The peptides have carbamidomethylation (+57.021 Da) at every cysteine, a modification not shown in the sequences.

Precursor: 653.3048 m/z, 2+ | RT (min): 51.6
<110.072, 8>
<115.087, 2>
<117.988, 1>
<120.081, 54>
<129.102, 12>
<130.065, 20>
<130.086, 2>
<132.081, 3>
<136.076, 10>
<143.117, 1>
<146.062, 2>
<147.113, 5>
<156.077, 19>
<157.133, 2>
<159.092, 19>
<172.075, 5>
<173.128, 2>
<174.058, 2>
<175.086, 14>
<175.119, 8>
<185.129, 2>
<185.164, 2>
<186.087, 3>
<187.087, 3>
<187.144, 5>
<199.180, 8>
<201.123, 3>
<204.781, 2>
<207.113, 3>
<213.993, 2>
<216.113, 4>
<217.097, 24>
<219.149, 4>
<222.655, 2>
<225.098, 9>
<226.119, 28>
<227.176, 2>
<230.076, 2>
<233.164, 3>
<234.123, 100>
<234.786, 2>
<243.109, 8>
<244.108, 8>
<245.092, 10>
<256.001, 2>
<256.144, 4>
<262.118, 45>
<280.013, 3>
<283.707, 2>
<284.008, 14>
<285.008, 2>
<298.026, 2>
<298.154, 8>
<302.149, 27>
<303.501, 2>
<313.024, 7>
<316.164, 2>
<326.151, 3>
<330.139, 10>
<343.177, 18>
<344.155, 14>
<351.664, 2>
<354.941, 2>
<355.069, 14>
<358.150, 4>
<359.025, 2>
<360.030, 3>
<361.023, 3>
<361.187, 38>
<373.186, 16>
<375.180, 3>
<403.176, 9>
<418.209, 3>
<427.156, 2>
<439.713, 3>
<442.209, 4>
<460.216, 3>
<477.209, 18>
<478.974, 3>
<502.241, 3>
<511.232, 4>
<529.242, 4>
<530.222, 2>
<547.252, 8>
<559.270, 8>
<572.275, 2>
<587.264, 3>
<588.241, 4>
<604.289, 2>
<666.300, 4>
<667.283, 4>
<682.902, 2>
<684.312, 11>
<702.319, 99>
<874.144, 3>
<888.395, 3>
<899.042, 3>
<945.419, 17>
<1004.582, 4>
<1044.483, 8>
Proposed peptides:
1) NFVGWPQFSSH (99%)
Mods: none; Calculated monoisotopic mass: 1304.5938 Da; Precursor mass error: +0.9 ppm; Neutral mass: 1304.595 Da; Order taken from the database: N1-F2, P6-Q7
Annotated peaks:
immonium H: 110.072
immonium F: 120.081
y(1): 156.077
immonium W: 159.092
y(2)-H2O: 225.098
int(PQ): 226.119
a(2): 234.123
y(2): 243.109
b(2)-H2O: 244.108
b(2)-NH3: 245.092
b(2): 262.118
y(3): 330.139
b(3)-H2O: 343.177
y(6)^2: 351.664
b(3): 361.187
int(PQF): 373.186
b(4): 418.209
int(PQFS): 460.216
y(4): 477.209
int(PQFSS): 547.252
int(WPQF): 559.270
b(5)-NH3: 587.264
y(5)-NH3: 588.241
b(5): 604.289
b(6)-NH3: 684.312
y(6): 702.319
y(7): 888.395
y(8): 945.419
y(9): 1044.483

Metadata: The sample is from Homo sapiens. MS/MS fragmentation: HCD.